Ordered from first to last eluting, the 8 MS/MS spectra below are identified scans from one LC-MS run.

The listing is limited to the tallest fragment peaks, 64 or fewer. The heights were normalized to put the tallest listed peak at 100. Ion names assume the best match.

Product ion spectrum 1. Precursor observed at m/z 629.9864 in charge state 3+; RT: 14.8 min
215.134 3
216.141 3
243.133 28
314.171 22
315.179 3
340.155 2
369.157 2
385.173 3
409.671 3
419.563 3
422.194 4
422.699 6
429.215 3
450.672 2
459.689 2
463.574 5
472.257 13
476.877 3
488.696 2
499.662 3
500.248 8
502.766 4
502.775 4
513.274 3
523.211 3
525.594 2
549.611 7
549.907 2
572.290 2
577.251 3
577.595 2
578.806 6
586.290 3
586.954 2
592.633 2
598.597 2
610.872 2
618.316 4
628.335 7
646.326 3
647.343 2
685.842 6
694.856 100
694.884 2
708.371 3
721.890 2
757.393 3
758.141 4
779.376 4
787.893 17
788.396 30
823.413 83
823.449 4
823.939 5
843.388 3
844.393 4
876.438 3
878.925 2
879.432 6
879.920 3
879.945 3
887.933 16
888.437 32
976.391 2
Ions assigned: 876.44 -> y7, 502.78 -> y8(2+), 646.33 -> y11(2+), 694.86 -> y12(2+), 787.89 -> y13(2+), 525.59 -> y13(3+), 823.41 -> y14(2+), 887.93 -> y15(2+), 243.13 -> b2, 314.17 -> b3, 500.25 -> b4, 757.39 -> y6-18, 685.84 -> y12-18(2+), 779.38 -> y13-17(2+), 878.93 -> y15-18(2+), 879.43 -> y15-17(2+), 472.26 -> a4, 385.17 -> int. PATD, 788.40 -> y13(2+) isotope, 888.44 -> y15(2+) isotope
Ranked matches:
1. LEAWPATDKTKREEVD, probability 0.90
Explained intensity: 73%
Bond coverage: 7 of 15
Observed mass: 1886.937 Da

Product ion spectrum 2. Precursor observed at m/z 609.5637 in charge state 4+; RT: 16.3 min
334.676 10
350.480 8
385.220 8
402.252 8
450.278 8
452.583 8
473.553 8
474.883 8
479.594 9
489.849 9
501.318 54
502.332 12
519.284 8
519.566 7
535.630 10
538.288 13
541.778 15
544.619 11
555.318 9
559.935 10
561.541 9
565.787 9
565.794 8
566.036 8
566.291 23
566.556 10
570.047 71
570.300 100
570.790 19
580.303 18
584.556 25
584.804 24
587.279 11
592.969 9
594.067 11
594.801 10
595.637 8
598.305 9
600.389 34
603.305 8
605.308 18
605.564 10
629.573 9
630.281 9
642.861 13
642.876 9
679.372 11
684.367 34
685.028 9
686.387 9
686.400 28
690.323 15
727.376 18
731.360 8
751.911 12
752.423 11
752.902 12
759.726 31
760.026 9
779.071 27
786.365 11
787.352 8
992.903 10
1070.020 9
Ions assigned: 402.25 -> y3, 501.32 -> y4, 600.39 -> y5, 450.28 -> y8(2+), 642.88 -> y11(2+), 686.39 -> y12(2+), 751.91 -> y13(2+), 684.37 -> y18(3+), 727.38 -> y19(3+), 759.73 -> y20(3+), 570.05 -> y20(4+), 786.37 -> b8, 385.22 -> y3-17, 605.31 -> parent-17(4+), 570.30 -> y20(4+) isotope, 605.56 -> parent-17(4+) isotope
Ranked matches:
1. TGPESDKAFMSKQEGNKVVNRL, probability 0.99
Explained intensity: 43%
Bond coverage: 11 of 21
Observed mass: 2434.226 Da

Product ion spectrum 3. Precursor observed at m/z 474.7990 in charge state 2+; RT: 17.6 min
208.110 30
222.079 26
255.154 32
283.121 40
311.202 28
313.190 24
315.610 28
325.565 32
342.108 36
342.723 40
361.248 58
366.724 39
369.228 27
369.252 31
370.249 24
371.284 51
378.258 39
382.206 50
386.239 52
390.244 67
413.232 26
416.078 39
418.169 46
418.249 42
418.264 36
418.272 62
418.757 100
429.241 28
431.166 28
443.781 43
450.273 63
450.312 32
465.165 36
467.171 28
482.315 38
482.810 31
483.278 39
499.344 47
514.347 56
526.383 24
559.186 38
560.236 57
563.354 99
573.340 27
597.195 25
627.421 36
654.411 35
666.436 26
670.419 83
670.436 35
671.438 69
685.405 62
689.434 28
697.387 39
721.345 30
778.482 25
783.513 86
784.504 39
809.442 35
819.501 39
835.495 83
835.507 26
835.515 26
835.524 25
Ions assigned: 450.27 -> y4, 563.35 -> y5, 778.48 -> y7, 835.51 -> y8, 418.25 -> y8(2+), 386.24 -> b4, 627.42 -> b6, 342.72 -> b7(2+), 783.51 -> b8, 666.44 -> b7-18
Ranked matches:
1. IGSKIKGVF, probability 0.99
Explained intensity: 19%
Bond coverage: 7 of 8
Observed mass: 947.583 Da

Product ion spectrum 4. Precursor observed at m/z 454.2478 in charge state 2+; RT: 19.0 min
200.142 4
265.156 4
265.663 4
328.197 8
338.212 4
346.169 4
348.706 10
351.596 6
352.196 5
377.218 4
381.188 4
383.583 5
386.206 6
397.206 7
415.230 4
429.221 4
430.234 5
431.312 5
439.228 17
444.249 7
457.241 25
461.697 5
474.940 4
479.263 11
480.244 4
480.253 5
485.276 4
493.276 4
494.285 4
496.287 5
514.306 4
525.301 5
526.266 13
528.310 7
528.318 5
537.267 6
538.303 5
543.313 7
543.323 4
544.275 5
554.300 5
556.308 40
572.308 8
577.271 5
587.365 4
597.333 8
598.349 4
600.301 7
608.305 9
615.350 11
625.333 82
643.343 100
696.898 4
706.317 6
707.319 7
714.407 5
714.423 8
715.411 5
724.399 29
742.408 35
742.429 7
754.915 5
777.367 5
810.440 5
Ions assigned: 265.16 -> y2, 328.20 -> b4, 457.24 -> b5, 556.31 -> b6, 643.34 -> b7, 742.41 -> b8, 439.23 -> b5-18, 538.30 -> b6-18, 625.33 -> b7-18, 724.40 -> b8-18, 528.31 -> a6, 615.35 -> a7, 386.21 -> int. GAKE
Ranked matches:
1. AGAKEVSVF, probability 0.99
Explained intensity: 56%
Bond coverage: 5 of 8
Observed mass: 906.481 Da

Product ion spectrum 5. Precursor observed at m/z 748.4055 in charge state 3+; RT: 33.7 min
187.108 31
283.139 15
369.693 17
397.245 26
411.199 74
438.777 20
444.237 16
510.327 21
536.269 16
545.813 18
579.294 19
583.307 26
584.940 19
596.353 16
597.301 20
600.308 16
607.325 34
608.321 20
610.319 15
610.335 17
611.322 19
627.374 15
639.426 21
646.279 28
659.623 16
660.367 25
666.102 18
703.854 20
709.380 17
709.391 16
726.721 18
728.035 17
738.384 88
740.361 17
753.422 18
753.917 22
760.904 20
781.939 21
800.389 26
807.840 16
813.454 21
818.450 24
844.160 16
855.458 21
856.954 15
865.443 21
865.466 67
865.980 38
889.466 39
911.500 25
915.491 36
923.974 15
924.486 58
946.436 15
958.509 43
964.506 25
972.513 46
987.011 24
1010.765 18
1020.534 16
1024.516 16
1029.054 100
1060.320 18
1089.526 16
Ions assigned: 187.11 -> y2, 397.25 -> y4, 510.33 -> y5, 753.42 -> y14(2+), 958.51 -> y18(2+), 610.32 -> b6, 738.38 -> b7, 923.97 -> b17(2+), 972.51 -> b18(2+), 1029.05 -> b19(2+), 1020.53 -> b19-17(2+), 283.14 -> int. PGQ, 411.20 -> int. PGQQ, 753.92 -> y14(2+) isotope
Ranked matches:
1. VDLPGQQPVSEQAQQKLPLPA, probability 0.90
Explained intensity: 32%
Bond coverage: 7 of 20
Observed mass: 2242.195 Da

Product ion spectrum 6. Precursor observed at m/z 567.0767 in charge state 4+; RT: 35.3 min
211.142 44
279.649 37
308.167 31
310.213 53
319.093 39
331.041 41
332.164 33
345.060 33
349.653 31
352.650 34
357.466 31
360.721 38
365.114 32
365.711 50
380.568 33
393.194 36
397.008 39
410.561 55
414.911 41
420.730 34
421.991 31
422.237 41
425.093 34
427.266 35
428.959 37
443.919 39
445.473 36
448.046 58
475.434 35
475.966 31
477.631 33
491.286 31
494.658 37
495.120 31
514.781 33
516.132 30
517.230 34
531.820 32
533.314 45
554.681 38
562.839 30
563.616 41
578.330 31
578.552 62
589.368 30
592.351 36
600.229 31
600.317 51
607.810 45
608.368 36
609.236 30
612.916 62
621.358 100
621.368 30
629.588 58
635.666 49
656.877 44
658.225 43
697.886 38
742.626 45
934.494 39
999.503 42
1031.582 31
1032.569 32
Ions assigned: 589.37 -> y5, 1031.58 -> y9, 621.36 -> y11(2+), 656.88 -> y12(2+), 420.73 -> b7(2+)
Ranked matches:
1. IDQLQKNLAPLVEDVQSKVK, probability 0.90
Explained intensity: 9%
Bond coverage: 5 of 19
Observed mass: 2264.278 Da

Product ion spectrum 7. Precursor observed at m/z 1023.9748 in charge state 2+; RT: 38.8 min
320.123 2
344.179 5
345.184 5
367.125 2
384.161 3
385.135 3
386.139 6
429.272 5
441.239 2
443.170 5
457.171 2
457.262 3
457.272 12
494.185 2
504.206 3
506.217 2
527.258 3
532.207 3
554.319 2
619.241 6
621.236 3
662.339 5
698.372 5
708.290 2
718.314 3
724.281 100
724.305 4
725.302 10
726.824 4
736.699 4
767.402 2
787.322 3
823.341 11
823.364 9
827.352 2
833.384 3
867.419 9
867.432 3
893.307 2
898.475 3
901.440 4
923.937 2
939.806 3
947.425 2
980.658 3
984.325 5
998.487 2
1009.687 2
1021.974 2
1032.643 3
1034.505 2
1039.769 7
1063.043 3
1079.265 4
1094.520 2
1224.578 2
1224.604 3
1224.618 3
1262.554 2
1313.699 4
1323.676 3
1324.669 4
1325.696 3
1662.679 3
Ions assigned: 724.28 -> y7, 823.34 -> y8, 1262.55 -> y12, 344.18 -> b3, 457.26 -> b4, 554.32 -> b5, 698.37 -> b7, 1224.60 -> b12, 1323.68 -> b13, 494.19 -> y5-18, 767.40 -> b8-18, 1094.52 -> b11-17, 429.27 -> a4, 320.12 -> int. GDF, 385.14 -> int. PDGD, 1324.67 -> b13 isotope
Ranked matches:
1. TLEIPGSSDPNIVPDGDFSS, probability 0.90
Explained intensity: 46%
Bond coverage: 7 of 19
Observed mass: 2045.935 Da

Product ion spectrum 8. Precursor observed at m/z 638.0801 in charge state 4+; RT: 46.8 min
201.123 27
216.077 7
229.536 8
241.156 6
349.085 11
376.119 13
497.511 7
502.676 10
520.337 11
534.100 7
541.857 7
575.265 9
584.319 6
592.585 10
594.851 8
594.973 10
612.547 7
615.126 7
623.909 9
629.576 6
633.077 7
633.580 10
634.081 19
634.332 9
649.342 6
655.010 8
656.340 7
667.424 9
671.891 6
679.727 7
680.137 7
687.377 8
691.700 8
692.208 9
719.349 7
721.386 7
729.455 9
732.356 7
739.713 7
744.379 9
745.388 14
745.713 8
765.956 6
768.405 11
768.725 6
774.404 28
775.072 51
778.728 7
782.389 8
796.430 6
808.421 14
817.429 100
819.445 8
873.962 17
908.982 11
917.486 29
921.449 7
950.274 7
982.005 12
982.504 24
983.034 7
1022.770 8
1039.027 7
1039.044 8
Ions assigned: 719.35 -> y6, 817.43 -> y14(2+), 873.96 -> y15(2+), 917.49 -> y16(2+), 982.01 -> y17(2+), 655.01 -> y17(3+), 745.39 -> y20(3+), 774.40 -> y21(3+), 808.42 -> y14-18(2+), 908.98 -> y16-17(2+), 201.12 -> a2, 633.58 -> parent-18(4+), 982.50 -> y17(2+) isotope
Ranked matches:
1. DLSGTLESIPDKLKEFGNTLEDK, probability 0.90
Explained intensity: 40%
Bond coverage: 7 of 22
Observed mass: 2548.291 Da

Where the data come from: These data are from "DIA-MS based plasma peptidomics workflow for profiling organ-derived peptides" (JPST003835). Sample source (organism): Mus musculus. The spectra come from peptides that were not subjected to protease digestion. Instrument of acquisition: timsTOF HT.